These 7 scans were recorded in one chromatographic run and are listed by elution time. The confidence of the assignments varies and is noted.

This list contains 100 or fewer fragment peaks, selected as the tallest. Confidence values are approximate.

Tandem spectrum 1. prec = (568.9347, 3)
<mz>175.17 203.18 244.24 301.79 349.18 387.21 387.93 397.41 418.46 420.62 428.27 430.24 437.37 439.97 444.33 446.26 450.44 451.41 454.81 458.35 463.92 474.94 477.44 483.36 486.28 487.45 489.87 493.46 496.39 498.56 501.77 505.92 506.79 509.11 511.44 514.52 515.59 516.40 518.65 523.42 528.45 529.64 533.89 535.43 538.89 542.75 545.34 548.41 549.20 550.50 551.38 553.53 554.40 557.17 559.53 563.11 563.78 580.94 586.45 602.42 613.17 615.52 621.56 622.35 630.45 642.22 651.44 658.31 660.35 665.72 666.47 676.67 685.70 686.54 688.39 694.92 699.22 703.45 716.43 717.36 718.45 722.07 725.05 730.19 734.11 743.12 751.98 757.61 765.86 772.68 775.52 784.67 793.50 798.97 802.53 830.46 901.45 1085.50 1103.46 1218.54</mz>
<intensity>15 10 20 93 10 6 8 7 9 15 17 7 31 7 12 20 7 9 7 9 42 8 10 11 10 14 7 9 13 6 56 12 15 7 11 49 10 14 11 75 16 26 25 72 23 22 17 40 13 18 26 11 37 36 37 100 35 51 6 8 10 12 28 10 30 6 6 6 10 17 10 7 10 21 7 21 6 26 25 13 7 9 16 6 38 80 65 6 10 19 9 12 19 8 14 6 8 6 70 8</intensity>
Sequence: TTNEVN(deam)GDRDDRGVR
Confidence: almost certain, 98%
Alternative assignments: none in contention
Peaks accounted for: 175.17 (y1) | 203.18 (b2) | 244.24 (y4++) | 301.79 (y5++) | 428.27 (b4-H2O or y7-H2O++) | 437.37 (y7++) | 446.26 (b4) | 463.92 (y12+++) | 487.45 (y4) | 501.77 (y13+++) | 523.42 (y9++) | 535.43 (y14+++) | 545.34 (b5) | 563.11 (p-H2O+++) | 580.94 (y10++) | 602.42 (y5) | 630.45 (y11++) | 642.22 (b6-H2O) | 660.35 (b6) | 694.92 (y12++) | 716.43 (b13++) | 751.98 (y13++) | 765.86 (b14++) | 802.53 (y14++) | 1085.50 (b10-H2O) | 1103.46 (b10) | 1218.54 (b11)

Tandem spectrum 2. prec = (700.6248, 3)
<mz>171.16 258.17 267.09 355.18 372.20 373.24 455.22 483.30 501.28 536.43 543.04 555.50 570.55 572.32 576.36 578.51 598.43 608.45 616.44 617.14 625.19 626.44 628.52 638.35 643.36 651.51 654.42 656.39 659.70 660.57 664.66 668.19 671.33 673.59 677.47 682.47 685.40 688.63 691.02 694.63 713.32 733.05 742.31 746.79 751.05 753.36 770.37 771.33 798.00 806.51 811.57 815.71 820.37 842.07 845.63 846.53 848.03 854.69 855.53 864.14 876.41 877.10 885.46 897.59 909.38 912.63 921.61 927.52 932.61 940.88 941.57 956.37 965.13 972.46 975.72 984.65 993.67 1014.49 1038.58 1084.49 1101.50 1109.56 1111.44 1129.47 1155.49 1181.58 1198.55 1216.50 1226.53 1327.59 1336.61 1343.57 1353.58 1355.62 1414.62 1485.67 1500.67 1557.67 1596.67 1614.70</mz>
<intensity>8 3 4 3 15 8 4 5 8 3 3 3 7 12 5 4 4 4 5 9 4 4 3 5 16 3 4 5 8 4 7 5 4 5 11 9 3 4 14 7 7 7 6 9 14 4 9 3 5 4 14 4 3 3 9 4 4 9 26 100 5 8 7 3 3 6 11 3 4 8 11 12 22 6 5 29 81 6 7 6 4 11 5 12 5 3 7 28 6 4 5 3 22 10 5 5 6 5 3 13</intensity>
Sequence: IGSDPEFHSDENQAAEHES as its M+1 isotope
Confidence: almost certain, 99%
Alternative assignments: none in contention
Peaks accounted for: 171.16 (b2) | 258.17 (b3) | 372.20 (y3) | 483.30 (y4-H2O) | 501.28 (y4) | 572.32 (y5) | 643.36 (y6) | 677.47 (y12++) | 751.05 (y13++) | 753.36 (y7-H2O) | 864.14 (y15++) | 885.46 (y8) | 921.61 (y16++) | 956.37 (y17-NH3++ or y17-H2O++) | 965.13 (y17++) | 984.65 (y18-H2O++) | 993.67 (y18++) | 1014.49 (y9) | 1111.44 (y10-H2O) | 1129.47 (y10) | 1198.55 (y11-H2O) | 1216.50 (y11) | 1353.58 (y12) | 1500.67 (y13)

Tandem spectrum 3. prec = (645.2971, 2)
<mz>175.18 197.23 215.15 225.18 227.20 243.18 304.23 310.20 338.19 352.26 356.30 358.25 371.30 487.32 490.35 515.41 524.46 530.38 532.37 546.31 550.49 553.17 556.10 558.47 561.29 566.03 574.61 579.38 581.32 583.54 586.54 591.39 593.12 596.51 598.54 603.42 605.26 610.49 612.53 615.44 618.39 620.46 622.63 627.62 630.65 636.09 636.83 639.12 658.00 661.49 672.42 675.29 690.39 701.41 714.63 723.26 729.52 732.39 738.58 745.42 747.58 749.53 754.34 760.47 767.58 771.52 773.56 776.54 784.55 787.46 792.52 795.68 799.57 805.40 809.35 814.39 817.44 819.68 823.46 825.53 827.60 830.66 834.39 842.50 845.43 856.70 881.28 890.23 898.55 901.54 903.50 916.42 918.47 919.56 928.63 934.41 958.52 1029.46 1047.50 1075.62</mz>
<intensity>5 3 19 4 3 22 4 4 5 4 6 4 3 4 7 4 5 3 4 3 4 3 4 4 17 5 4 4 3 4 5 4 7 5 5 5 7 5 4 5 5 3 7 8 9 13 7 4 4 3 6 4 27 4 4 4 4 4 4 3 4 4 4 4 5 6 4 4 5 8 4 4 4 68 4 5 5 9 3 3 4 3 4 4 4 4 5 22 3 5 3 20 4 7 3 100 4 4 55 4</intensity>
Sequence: ELIEDEAE(cam)ER
Confidence: more likely than not, 65%
Alternative assignments: ELIEDEAEE(cam)R, less likely, 10%
The site of the modification is ambiguous.
Peaks accounted for (first sequence): 175.18 (y1) | 215.15 (a2) | 225.18 (b2-H2O) | 243.18 (b2) | 304.23 (y2) | 338.19 (b3-H2O) | 356.30 (b3) | 490.35 (y3) | 561.29 (y4) | 636.09 (p-H2O++) | 690.39 (y5) | 787.46 (y6-H2O) | 805.40 (y6) | 916.42 (y7-H2O) | 934.41 (y7) | 1029.46 (y8-H2O) | 1047.50 (y8)

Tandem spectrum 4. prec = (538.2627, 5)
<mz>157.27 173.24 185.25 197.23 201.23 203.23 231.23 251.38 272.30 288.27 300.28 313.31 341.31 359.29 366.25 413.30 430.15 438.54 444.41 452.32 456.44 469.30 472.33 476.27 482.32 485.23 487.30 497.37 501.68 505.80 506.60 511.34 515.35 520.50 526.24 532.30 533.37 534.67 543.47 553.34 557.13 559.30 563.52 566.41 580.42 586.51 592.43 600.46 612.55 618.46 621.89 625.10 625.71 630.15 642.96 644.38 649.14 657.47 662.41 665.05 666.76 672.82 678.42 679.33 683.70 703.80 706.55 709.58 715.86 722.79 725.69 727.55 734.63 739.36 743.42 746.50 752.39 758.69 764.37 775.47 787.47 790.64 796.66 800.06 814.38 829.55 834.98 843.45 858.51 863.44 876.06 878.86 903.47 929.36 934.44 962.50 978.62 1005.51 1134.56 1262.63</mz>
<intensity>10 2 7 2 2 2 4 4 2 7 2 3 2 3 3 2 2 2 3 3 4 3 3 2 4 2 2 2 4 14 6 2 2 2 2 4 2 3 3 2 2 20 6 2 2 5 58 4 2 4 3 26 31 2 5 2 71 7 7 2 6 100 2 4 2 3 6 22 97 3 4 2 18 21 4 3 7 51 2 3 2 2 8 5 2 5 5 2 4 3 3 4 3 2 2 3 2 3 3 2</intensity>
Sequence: ALDDGAEAAVVYRDDDVSHADRLGR as its M+1 isotope
Confidence: almost certain, 99%
Alternative assignments: none in contention
Peaks accounted for: 157.27 (a2 or y1-H2O) | 185.25 (b2) | 472.33 (b5) | 505.80 (y9++) | 559.30 (y14+++) | 592.43 (y15+++) | 625.10 (y16+++) | 649.14 (y17+++) | 672.82 (y18+++) | 709.58 (y19-H2O+++) | 739.36 (y20+++) | 743.42 (b8) | 796.66 (y22+++)

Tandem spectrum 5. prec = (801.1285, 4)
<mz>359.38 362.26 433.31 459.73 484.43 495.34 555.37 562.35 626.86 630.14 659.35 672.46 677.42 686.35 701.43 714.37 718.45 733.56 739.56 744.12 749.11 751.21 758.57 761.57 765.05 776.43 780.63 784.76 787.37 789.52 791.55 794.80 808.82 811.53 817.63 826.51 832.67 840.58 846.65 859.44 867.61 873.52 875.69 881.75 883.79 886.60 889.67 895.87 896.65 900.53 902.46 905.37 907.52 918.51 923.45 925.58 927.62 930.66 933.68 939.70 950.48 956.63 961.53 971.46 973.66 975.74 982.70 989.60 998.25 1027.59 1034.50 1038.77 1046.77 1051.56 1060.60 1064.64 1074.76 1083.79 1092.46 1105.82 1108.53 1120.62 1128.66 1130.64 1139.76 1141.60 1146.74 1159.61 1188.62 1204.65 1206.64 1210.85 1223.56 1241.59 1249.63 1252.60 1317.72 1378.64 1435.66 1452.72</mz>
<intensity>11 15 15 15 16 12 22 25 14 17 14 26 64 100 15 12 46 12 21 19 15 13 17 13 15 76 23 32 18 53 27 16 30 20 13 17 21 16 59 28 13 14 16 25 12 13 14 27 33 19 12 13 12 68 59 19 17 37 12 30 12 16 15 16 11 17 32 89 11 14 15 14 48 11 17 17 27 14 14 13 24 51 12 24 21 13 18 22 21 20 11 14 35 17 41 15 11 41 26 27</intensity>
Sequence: RIVDAYAEAMEEGKGAVSVDGQM(ox)VDEATNK as its M+2 isotope
Confidence: almost certain, 99%
Alternative assignments: none in contention
Peaks accounted for: 362.26 (y3) | 433.31 (y4) | 484.43 (b4) | 495.34 (b9++) | 555.37 (b5) | 562.35 (y5) | 659.35 (y6-H2O) | 677.42 (y6) | 701.43 (b6-NH3) | 718.45 (b6) | 776.43 (y7) | 789.52 (b7) | 808.82 (b23+++) | 846.65 (b16++) | 900.53 (b8-H2O) | 918.51 (b8) | 923.45 (y8) | 930.66 (b18-H2O++) | 939.70 (b18++) | 961.53 (a9) | 989.60 (b9) | 1034.50 (y9-NH3) | 1046.77 (b20++) | 1051.56 (y9) | 1108.53 (y10) | 1120.62 (b10) | 1141.60 (y22++) | 1223.56 (y11) | 1241.59 (y24++) | 1249.63 (b11) | 1378.64 (b12) | 1435.66 (b13)

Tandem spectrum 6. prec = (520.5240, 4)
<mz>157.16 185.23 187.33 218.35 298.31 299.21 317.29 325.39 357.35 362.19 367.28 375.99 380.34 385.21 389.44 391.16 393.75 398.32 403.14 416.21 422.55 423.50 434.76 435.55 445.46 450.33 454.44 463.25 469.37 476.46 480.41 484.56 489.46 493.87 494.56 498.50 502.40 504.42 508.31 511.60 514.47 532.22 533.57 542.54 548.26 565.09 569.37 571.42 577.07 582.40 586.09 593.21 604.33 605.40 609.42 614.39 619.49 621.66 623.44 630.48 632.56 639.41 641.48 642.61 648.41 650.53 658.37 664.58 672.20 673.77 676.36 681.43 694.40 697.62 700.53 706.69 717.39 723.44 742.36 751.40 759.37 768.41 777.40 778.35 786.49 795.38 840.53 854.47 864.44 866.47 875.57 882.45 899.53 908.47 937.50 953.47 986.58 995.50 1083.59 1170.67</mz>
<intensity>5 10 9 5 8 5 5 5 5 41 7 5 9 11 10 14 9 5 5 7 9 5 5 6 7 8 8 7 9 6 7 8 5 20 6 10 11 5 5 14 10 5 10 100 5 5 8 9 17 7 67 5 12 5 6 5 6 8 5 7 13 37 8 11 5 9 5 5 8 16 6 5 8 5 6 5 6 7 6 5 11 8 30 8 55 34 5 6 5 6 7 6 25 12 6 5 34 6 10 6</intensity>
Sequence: WKDYTTISPSLFGQHVAK as its M+1 isotope
Confidence: almost certain, 99%
Alternative assignments: none in contention
Peaks accounted for: 317.29 (y3) | 362.19 (y10+++) | 391.16 (y11+++) | 393.75 (y7++) | 454.44 (y4) | 493.87 (y9++) | 498.50 (b8++) | 542.54 (y10++) | 577.07 (y11-H2O++) | 582.40 (y5) | 586.09 (y11++) | 593.21 (b4) | 639.41 (y6) | 642.61 (y12++) | 676.36 (b5-H2O) | 694.40 (b5) | 768.41 (y7-H2O) | 777.40 (b6-H2O) | 786.49 (y7) | 795.38 (b6) | 899.53 (y8) | 908.47 (b7) | 986.58 (y9) | 995.50 (b8) | 1083.59 (y10) | 1170.67 (y11)

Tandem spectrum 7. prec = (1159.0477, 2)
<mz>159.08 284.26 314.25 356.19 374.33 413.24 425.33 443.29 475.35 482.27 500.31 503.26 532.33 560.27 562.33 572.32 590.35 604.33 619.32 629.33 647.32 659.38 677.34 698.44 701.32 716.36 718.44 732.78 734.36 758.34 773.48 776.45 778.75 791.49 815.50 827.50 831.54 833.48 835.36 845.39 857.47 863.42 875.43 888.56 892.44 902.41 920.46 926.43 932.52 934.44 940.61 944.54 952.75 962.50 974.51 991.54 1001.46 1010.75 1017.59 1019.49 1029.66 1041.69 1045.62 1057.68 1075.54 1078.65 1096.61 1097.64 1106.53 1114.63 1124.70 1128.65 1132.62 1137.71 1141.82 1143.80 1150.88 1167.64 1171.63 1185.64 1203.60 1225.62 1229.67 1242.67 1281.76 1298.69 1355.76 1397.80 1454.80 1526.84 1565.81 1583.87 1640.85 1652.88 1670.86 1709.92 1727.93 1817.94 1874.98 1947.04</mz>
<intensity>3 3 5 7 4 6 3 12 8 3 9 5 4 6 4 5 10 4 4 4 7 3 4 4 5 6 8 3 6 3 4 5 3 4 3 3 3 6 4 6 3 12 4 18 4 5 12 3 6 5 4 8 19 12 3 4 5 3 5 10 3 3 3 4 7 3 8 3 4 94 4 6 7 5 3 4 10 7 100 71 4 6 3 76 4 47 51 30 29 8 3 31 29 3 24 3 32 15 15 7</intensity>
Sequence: SPEEFSGE(cam)VIAPEGLNETAQR
Confidence: less likely, 30%
Alternative assignments: SPEE(cam)FSGEVIAPEGLNETAQR, less likely, 25%; (cam)-SPEEFSGEVIAPEGLNETAQR, less likely, 10%; SPE(cam)EFSGEVIAPEGLNETAQR, less likely, 5%
The site of the modification is ambiguous.
Peaks accounted for (first sequence): 314.25 (b3) | 356.19 (y3-H2O) | 374.33 (y3) | 425.33 (b4-H2O) | 443.29 (b4) | 475.35 (y4) | 562.33 (a5) | 572.32 (b5-H2O) | 590.35 (b5) | 604.33 (y5) | 659.38 (b6-H2O) | 677.34 (b6) | 701.32 (y6-NH3) | 716.36 (b7-H2O) | 718.44 (y6) | 734.36 (b7) | 831.54 (y7) | 888.56 (y8) | 892.44 (a8) | 902.41 (b8-H2O) | 920.46 (b8) | 991.54 (a9) | 1001.46 (b9-H2O) | 1017.59 (y9) | 1019.49 (b9) | 1096.61 (y10-H2O) | 1114.63 (y10) | 1132.62 (b10) | 1150.88 (p-NH3++) | 1167.64 (y11-H2O) | 1185.64 (y11) | 1203.60 (b11) | 1281.76 (y12-NH3) | 1298.69 (y12) | 1397.80 (y13) | 1565.81 (y14-H2O) | 1583.87 (y14) | 1640.85 (y15) | 1709.92 (y16-H2O) | 1727.93 (y16) | 1874.98 (y17)

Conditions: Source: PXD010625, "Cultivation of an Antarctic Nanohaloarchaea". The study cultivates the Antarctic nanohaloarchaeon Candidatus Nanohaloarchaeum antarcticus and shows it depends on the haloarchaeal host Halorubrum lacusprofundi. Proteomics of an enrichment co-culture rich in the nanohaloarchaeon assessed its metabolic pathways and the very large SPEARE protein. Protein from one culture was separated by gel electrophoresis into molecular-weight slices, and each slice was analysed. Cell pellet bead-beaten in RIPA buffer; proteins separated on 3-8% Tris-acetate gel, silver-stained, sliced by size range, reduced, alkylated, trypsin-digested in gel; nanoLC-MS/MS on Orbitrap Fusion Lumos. The sample: run type: fraction series; organism: Candidatus Nanohaloarchaeum antarcticus with Halorubrum lacusprofundi (enrichment co-culture); material: cells (whole cell protein extract); extract: SDS-PAGE gel slice, in-gel trypsin digest; fraction: gel slice below 52 kDa. Enzyme: trypsin. Instrument: Orbitrap Fusion Lumos. Low-resolution MS/MS; allow 0.5 m/z on fragment masses.